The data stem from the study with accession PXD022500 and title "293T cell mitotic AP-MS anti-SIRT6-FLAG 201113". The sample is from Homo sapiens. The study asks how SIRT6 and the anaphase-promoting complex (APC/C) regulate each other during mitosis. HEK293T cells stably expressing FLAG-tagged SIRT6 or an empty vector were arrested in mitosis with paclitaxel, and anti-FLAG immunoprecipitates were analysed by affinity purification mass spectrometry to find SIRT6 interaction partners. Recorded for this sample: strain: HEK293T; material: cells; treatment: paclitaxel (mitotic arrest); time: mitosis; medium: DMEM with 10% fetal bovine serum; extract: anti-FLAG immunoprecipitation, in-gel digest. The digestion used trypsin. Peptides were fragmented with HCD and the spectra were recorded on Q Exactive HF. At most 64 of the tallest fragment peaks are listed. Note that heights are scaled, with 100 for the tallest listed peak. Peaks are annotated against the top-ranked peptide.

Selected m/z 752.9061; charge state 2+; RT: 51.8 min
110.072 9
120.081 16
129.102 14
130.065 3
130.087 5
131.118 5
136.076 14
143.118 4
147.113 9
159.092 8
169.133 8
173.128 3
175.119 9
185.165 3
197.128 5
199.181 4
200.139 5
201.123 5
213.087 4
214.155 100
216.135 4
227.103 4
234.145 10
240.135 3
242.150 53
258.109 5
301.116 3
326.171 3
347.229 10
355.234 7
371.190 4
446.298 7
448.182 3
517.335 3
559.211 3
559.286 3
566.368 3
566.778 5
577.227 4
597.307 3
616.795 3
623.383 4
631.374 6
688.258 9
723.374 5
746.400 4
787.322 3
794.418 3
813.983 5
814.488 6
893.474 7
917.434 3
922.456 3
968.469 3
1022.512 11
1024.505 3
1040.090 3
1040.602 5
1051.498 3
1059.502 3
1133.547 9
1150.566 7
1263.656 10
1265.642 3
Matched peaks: 120.081 -> imm. F | 129.102 -> y1-18 | 130.087 -> y1-17 | 147.113 -> y1 | 173.128 -> int(LS-28) | 201.123 -> int(LS) | 214.155 -> a2 | 216.135 -> y2-18 | 234.145 -> y2 | 242.150 -> b2 | 258.109 -> int(QE) | 301.116 -> int(DNA) | 347.229 -> y3 | 355.234 -> b3 | 371.190 -> int(LQE) | 446.298 -> y4 | 448.182 -> int(FDNA) | 517.335 -> y5 | 566.778 -> y10-18^2+ | 631.374 -> y6 | 746.400 -> y7 | 893.474 -> y8 | 1022.512 -> y9 | 1059.502 -> b9 | 1133.547 -> y10-17 | 1150.566 -> y10 | 1263.656 -> y11
Putative peptide: (+57.02)-ALLQEFDNAVLSK, more likely than not